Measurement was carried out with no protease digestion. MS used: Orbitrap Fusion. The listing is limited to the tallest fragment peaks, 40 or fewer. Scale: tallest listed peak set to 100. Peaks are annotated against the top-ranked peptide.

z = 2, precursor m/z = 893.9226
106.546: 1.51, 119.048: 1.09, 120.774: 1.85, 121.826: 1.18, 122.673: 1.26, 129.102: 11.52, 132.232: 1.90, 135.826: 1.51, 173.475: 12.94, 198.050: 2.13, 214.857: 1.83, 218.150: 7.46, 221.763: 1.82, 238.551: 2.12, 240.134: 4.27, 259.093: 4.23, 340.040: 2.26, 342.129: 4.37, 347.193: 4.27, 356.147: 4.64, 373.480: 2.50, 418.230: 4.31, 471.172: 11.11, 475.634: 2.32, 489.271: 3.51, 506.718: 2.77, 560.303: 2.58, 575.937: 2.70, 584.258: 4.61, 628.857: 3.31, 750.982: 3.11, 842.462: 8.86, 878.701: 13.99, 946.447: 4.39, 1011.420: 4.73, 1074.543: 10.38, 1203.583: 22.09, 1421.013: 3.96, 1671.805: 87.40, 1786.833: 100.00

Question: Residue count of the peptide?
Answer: 16 residues.

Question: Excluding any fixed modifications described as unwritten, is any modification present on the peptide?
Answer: The answer is no.

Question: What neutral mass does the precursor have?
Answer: First m/z − 1.00728, then × 2: 1785.831 Da.

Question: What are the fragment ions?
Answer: 218.150 y2 | 347.193 y3 | 418.230 y4 | 489.271 y5 | 560.303 y6 | 946.447 y9 | 1074.543 y10 | 1203.583 y11 | 1671.805 y15 | 342.129 b3 | 471.172 b4 | 584.258 b5 | 1786.833 prec | 259.093 internal-EE | 356.147 internal-PEE

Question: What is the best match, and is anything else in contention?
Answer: DPEEIEKEEQAAAEKA, 99%

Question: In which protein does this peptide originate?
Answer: Small ribosomal subunit protein uS2B (RPSA2, A0A8I5KQE6), residues 206 to 221 (not unique: other genes encoding it, 1).